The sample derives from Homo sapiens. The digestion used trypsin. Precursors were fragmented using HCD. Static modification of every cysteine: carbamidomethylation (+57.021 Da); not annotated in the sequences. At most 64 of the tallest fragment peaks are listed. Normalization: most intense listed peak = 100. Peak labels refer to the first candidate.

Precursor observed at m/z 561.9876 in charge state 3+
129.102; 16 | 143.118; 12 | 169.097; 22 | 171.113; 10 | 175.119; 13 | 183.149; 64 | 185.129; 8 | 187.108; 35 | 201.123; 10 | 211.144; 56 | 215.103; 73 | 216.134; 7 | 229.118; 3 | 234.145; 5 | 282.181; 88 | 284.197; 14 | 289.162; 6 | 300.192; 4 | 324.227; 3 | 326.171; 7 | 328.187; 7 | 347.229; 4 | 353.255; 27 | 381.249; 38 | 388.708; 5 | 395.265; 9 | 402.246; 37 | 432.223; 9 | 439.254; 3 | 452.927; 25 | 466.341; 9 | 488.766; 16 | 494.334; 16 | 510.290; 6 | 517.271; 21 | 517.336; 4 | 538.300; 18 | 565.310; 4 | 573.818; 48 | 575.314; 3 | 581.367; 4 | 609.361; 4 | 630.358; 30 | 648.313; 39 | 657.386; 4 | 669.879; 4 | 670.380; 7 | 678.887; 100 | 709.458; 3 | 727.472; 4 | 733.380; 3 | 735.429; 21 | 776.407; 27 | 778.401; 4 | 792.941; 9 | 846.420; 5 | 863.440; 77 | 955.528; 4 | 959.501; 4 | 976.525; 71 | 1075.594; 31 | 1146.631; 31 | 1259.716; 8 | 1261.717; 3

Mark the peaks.
mz,ion
175.119,y1
289.162,y2
402.246,y3
517.271,y4
648.313,y5
776.407,y6
388.708,y6++
863.440,y7
432.223,y7++
976.525,y8
488.766,y8++
1075.594,y9
538.300,y9++
1146.631,y10
573.818,y10++
1259.716,y11
630.358,y11++
678.887,y12++
452.927,y12+++
735.429,y13++
792.941,y14++
215.103,b2
328.187,b3
609.361,b6
846.420,y7-NH3
959.501,y8-NH3
565.310,y10-NH3++
669.879,y12-H2O++
670.380,y12-NH3++
187.108,a2
300.192,a3
581.367,a6
143.118,internal-AV-CO
171.113,internal-AV
183.149,internal-LP-CO
185.129,internal-LA
201.123,internal-LS
211.144,internal-LP
216.134,internal-SK
229.118,internal-DL
282.181,internal-PLA
284.197,internal-LAV
324.227,internal-LPL
326.171,internal-DLP
381.249,internal-PLAV
395.265,internal-LPLA
439.254,internal-DLPL
494.334,internal-PLAVL

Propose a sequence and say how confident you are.
#1 VDLPLAVLSKMDINR (0.99)